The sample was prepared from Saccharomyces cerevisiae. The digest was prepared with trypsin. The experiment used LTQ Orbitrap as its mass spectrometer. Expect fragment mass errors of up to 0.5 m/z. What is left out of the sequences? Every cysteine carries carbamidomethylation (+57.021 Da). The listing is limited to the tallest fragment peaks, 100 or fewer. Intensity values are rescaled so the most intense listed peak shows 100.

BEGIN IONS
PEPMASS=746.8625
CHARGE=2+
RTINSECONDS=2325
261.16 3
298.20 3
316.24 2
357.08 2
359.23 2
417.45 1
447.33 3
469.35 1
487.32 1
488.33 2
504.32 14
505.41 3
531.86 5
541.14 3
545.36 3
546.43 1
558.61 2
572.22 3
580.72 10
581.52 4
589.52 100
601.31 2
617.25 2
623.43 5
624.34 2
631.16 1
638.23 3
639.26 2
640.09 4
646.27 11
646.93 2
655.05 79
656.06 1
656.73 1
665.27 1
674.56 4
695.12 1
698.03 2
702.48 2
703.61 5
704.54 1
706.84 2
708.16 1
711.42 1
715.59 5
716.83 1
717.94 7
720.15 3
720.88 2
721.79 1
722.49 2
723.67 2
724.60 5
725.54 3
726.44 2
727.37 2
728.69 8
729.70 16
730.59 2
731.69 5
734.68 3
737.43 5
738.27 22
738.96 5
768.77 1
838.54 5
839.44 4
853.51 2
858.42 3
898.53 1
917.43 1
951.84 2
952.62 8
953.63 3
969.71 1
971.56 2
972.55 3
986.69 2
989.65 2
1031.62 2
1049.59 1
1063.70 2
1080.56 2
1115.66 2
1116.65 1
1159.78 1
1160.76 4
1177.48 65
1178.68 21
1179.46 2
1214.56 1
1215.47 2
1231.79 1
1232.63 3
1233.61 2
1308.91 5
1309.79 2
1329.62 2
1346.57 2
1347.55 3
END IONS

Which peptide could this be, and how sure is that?
SPMPQNNTLGGENK[+6.0201] (confident, 98%)

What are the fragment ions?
[(298.20, "b3-H2O"), (580.72, "y11-H2O++"), (589.52, "y11++"), (623.43, "y6"), (624.34, "y6 M+1"), (638.23, "b6-NH3"), (646.27, "y12-H2O++ or y12-NH3++"), (655.05, "y12++"), (703.61, "y13++"), (724.60, "y7"), (738.27, "precursor-H2O++"), (838.54, "y8"), (853.51, "b8-NH3"), (952.62, "y9"), (953.63, "y9 M+1"), (1177.48, "y11"), (1178.68, "y11 M+1")]

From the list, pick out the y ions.
y6, y7, y8, y9, y11, y12 and y13.